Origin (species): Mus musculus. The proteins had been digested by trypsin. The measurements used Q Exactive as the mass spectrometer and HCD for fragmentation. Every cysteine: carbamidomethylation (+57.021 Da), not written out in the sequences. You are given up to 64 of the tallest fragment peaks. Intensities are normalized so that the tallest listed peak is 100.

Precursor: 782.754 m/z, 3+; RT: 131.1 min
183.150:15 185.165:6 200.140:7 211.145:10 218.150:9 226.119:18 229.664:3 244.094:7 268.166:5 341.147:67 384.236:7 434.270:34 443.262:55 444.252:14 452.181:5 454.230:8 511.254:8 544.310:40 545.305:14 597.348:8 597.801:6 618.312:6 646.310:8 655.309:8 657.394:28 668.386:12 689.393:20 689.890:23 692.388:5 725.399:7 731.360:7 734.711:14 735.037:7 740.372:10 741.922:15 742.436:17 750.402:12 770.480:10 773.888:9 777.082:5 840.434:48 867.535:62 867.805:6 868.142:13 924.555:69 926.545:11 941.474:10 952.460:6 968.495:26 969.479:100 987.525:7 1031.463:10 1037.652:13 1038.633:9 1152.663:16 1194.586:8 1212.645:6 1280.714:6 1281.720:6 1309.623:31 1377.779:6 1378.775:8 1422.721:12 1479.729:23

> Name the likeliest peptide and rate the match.
NLRVNAGDQ[Deamidated]PGADLGPLITPQAK
Confidence: 99%

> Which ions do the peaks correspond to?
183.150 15 internal-PL-CO
185.165 6 ?
200.140 7 a2
211.145 10 internal-PL
218.150 9 y2
226.119 18 internal-PQ
229.664 3 ?
244.094 7 internal-AGD
268.166 5 internal-LGP
341.147 67 internal-PGAD
384.236 7 b3
434.270 34 y8^2
443.262 55 y4
444.252 14 ?
452.181 5 ?
454.230 8 internal-PGADL
511.254 8 internal-PGADLG
544.310 40 y5
545.305 14 ?
597.348 8 b5
597.801 6 b12^2
618.312 6 ?
646.310 8 b13-H2O^2
655.309 8 b13^2
657.394 28 y6
668.386 12 b6
689.393 20 y14^2
689.890 23 y14^2 isotope
692.388 5 ?
725.399 7 b7
731.360 7 b15-H2O^2
734.711 14 ?
735.037 7 ?
740.372 10 b15^2
741.922 15 ?
742.436 17 ?
750.402 12 ?
770.480 10 y7
773.888 9 ?
777.082 5 p-NH3^3
840.434 48 b8
867.535 62 y8
867.805 6 ?
868.142 13 ?
924.555 69 y9
926.545 11 ?
941.474 10 ?
952.460 6 b9-NH3
968.495 26 ?
969.479 100 b9
987.525 7 ?
1031.463 10 ?
1037.652 13 ?
1038.633 9 ?
1152.663 16 y11
1194.586 8 b12
1212.645 6 ?
1280.714 6 y13
1281.720 6 y13 isotope
1309.623 31 b13
1377.779 6 y14
1378.775 8 y14 isotope
1422.721 12 ?
1479.729 23 b15

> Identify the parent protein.
Methylmalonate-semialdehyde/malonate-semialdehyde dehydrogenase [acylating], mitochondrial (Aldh6a1, Q9EQ20), residues 342 to 364.